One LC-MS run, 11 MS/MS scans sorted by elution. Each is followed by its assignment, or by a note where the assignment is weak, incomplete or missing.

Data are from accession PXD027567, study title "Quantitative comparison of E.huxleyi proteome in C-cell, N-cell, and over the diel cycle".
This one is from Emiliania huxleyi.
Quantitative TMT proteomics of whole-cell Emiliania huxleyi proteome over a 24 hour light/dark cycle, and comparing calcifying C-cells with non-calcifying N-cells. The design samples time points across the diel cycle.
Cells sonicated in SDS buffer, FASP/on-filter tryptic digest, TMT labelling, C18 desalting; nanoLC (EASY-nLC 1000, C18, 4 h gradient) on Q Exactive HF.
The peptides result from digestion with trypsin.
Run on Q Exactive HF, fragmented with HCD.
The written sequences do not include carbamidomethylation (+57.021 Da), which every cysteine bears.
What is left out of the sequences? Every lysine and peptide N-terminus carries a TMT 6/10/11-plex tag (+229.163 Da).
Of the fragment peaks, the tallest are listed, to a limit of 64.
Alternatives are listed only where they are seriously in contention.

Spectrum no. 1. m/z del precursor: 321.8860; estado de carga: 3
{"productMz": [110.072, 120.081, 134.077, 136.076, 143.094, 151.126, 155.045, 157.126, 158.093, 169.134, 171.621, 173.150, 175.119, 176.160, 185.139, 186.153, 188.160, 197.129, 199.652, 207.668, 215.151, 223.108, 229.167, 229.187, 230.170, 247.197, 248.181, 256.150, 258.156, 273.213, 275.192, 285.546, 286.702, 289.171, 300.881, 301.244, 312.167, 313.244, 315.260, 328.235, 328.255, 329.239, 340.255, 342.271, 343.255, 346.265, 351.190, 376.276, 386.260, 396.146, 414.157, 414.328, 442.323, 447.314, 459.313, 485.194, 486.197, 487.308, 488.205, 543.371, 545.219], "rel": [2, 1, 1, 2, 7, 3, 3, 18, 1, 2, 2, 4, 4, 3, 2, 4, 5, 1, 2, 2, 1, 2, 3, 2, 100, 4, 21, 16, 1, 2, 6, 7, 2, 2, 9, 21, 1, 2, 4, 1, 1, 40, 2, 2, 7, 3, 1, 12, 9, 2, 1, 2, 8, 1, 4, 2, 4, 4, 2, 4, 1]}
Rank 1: no confident match

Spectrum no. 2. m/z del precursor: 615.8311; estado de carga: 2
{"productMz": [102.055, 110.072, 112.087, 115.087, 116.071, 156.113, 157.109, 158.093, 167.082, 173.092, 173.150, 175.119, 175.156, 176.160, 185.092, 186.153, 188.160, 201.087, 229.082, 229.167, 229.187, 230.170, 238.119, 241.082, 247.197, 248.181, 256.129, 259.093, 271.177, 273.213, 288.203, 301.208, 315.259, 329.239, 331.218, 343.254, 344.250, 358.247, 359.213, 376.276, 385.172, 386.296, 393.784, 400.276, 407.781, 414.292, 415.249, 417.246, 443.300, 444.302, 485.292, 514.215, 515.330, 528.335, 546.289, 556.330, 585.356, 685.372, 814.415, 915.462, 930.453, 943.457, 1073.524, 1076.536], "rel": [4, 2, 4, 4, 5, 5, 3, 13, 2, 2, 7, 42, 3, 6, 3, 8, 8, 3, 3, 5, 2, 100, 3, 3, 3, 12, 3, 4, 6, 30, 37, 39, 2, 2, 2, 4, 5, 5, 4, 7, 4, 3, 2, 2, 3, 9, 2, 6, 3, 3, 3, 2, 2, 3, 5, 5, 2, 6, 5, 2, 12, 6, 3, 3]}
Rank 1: no reliable match

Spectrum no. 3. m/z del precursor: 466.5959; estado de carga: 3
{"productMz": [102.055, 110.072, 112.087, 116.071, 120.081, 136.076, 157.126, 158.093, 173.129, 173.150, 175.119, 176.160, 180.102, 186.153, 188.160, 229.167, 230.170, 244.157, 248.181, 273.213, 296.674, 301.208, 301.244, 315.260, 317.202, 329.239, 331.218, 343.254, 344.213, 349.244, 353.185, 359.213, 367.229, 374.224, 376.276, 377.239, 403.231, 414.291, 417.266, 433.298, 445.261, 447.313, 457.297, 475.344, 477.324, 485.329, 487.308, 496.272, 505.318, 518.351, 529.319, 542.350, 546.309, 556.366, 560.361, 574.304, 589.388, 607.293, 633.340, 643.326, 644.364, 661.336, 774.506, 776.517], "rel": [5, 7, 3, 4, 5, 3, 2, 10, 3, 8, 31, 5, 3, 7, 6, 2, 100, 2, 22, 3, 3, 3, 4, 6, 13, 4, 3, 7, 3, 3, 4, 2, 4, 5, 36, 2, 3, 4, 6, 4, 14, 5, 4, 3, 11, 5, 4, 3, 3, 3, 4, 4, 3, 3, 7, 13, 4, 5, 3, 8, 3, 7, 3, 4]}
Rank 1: SGAESLM(+15.99)TK
Assignment confidence: 0.95
Lower-ranked matches: none in contention
Precursor error: +1.5 ppm
Annotated peaks: 102.055 imm E | 230.170 intact tag | 317.202 b1 | 374.224 b2 | 376.276 y1 | 417.266 a3 | 445.261 b3 | 477.324 y2 | 546.309 a4 | 560.361 y3-CH4SO | 574.304 b4 | 633.340 a5 | 643.326 b5-H2O | 661.336 b5

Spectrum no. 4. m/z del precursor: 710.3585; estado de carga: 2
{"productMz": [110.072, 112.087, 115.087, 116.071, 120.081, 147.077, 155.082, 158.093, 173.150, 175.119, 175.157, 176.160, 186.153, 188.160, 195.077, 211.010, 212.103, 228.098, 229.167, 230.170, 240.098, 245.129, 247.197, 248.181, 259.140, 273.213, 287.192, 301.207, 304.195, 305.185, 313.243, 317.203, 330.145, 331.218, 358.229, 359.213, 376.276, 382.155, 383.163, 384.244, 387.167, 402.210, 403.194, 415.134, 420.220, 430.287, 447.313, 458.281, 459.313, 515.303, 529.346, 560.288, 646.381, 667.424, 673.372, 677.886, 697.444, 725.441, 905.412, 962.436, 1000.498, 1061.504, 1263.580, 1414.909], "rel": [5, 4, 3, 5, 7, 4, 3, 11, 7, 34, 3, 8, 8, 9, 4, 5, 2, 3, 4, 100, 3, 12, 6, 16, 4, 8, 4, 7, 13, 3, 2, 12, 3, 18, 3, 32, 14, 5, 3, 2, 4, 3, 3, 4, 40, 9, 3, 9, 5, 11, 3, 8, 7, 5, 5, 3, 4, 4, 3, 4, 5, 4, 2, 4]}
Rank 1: EVGPLCDGSTR
Assignment confidence: 0.80
Lower-ranked matches: none in contention
Annotated peaks: 112.087 imm R-NH3 | 158.093 y1-NH3 | 175.119 y1 | 230.170 intact tag | 259.140 y2-NH3 | 331.218 a1 | 359.213 b1 | 402.210 y4-H2O | 403.194 y4-NH3 | 420.220 y4 | 430.287 a2 | 458.281 b2 | 515.303 b3 | 697.444 a5 | 725.441 b5 | 905.412 y8 | 962.436 y9 | 1000.498 b7 | 1061.504 y10

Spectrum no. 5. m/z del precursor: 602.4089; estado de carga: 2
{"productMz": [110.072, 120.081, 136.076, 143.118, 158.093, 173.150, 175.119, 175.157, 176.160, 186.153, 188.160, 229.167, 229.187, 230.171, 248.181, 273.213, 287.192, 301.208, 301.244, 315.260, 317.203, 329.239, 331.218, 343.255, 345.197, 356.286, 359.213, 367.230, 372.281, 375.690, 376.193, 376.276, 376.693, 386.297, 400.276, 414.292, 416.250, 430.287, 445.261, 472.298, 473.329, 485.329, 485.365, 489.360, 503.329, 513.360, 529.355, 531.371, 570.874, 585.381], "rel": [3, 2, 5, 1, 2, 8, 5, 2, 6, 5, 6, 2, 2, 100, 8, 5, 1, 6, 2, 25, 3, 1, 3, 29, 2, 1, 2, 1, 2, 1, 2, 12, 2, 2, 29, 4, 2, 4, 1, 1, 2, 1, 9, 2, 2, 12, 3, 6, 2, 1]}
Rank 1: unknown

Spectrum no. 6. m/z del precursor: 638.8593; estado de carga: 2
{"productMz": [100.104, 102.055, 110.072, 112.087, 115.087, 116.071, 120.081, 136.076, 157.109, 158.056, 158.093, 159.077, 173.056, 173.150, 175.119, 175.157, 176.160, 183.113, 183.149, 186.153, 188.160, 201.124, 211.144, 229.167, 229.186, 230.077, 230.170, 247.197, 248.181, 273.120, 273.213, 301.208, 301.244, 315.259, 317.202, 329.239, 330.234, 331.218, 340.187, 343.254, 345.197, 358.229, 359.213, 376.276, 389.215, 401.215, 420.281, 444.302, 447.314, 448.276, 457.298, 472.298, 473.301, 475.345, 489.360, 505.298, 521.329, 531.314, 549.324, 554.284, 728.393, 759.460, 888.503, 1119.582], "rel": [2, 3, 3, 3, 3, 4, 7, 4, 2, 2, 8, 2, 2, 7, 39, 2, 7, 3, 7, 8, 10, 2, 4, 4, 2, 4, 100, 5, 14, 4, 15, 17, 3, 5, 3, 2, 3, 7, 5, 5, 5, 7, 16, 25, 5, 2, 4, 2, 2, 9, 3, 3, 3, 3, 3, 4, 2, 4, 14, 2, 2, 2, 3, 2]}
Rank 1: AFTPIEVDR
Assignment confidence: 0.75
Lower-ranked matches: none in contention
Annotated peaks: 102.055 imm E | 112.087 imm R-NH3 | 120.081 imm F | 157.109 y1-H2O | 158.093 y1-NH3 | 175.119 y1 | 230.170 intact tag | 273.120 y2-NH3 | 273.213 a1 | 301.208 b1 | 340.187 PIE internal | 389.215 y3 | 420.281 a2 | 448.276 b2 | 521.329 a3 | 531.314 b3-H2O | 549.324 b3 | 554.284 PIEVD internal | 728.393 y6 | 759.460 b5 | 888.503 b6

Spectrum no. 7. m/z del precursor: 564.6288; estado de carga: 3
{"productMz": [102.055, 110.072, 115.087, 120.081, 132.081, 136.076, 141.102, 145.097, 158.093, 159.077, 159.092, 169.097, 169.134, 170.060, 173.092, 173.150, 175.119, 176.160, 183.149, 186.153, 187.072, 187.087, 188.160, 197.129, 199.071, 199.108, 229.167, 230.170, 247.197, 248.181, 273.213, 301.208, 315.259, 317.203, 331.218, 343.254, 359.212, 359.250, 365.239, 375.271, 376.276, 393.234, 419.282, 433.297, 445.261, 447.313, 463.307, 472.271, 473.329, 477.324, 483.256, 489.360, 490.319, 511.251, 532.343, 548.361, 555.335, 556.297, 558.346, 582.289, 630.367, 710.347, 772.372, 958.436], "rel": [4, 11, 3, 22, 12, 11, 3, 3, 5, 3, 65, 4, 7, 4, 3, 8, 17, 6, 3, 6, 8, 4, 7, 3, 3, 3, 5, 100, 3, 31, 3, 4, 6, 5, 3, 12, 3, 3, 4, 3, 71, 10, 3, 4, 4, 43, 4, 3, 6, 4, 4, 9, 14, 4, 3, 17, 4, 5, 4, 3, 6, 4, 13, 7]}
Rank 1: YYTDADWTAK
Assignment confidence: 0.95
Lower-ranked matches: none in contention
Precursor error: +2.2 ppm
Annotated peaks: 136.076 imm Y | 159.092 imm W | 230.170 intact tag | 359.212 y4-NH3(2+) | 359.250 y1-NH3 | 365.239 a1 | 376.276 y1 | 393.234 b1 | 447.313 y2 | 548.361 y3 | 556.297 b2 | 772.372 b4 | 958.436 b6

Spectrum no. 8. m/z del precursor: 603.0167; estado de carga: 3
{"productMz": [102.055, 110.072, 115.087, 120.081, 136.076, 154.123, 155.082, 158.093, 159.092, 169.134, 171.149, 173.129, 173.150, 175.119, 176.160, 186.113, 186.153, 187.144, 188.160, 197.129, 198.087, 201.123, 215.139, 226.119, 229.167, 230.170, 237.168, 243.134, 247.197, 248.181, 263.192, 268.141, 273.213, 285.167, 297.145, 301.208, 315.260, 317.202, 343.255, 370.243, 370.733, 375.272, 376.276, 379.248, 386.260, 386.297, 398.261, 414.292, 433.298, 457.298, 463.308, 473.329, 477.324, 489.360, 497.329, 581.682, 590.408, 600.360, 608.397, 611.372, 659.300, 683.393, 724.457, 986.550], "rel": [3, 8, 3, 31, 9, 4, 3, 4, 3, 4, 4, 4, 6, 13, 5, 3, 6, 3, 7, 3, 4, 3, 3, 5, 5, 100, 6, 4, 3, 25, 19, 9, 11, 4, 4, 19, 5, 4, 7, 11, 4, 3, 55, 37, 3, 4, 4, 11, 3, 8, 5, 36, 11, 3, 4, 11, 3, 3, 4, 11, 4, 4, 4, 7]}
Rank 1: not identified

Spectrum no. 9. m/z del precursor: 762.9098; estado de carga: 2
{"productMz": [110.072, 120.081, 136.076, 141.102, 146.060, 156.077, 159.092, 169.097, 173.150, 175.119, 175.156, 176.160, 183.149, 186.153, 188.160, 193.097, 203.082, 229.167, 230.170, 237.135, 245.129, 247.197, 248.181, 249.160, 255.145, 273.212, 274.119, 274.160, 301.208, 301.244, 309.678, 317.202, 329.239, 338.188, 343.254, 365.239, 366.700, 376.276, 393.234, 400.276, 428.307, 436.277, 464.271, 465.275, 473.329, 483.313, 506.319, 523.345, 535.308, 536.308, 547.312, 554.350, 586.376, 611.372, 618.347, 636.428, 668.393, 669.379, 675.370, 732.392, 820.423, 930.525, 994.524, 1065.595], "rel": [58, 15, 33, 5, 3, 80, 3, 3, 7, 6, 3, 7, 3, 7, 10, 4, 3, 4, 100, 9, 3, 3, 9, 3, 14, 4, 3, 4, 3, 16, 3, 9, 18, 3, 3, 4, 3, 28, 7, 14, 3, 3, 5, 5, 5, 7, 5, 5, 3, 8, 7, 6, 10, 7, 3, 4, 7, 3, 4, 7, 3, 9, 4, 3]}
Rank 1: unassigned

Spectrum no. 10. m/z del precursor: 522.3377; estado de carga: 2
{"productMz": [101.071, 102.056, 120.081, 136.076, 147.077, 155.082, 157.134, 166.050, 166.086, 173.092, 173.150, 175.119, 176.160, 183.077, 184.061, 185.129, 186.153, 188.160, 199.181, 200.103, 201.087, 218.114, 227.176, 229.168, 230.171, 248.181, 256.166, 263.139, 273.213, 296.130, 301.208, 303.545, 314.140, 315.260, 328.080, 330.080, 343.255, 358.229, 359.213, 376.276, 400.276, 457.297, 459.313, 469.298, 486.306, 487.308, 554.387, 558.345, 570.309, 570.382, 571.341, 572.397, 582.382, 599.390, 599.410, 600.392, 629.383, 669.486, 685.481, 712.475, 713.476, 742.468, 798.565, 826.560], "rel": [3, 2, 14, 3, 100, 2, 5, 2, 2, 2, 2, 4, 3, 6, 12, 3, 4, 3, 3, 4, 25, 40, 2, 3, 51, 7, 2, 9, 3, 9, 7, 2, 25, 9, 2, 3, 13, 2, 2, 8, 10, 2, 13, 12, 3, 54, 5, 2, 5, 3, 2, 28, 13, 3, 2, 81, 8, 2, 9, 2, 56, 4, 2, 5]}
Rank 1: not identified

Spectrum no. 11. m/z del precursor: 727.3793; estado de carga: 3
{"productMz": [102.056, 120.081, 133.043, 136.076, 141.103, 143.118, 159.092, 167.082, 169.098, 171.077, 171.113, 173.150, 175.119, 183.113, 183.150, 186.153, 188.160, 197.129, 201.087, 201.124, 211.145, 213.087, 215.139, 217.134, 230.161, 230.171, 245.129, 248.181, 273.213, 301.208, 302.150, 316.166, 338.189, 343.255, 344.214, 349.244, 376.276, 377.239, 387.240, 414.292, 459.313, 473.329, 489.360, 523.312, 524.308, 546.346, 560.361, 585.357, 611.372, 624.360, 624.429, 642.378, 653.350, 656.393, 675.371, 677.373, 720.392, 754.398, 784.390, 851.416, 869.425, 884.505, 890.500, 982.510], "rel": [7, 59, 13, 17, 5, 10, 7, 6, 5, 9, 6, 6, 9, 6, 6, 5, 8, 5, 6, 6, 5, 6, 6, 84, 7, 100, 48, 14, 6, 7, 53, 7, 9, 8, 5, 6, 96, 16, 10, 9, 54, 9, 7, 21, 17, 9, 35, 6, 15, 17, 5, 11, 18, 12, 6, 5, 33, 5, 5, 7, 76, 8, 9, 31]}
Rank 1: FFETDLPFGLCTM(+15.99)K
Assignment confidence: 0.99
Lower-ranked matches: none in contention
Precursor error: +2.8 ppm
Annotated peaks: 102.056 imm E | 120.081 imm F | 133.043 imm C(cam) | 230.171 intact tag | 302.150 PFG internal | 349.244 a1 | 376.276 y1 | 377.239 b1 | 459.313 y2-CH4SO | 523.312 y2 | 524.308 b2 | 560.361 y3-CH4SO | 624.360 y3 | 653.350 b3 | 720.392 y4-CH4SO | 754.398 b4 | 784.390 y4 | 851.416 b5-H2O | 869.425 b5 | 890.500 y6-CH4SO | 982.510 b6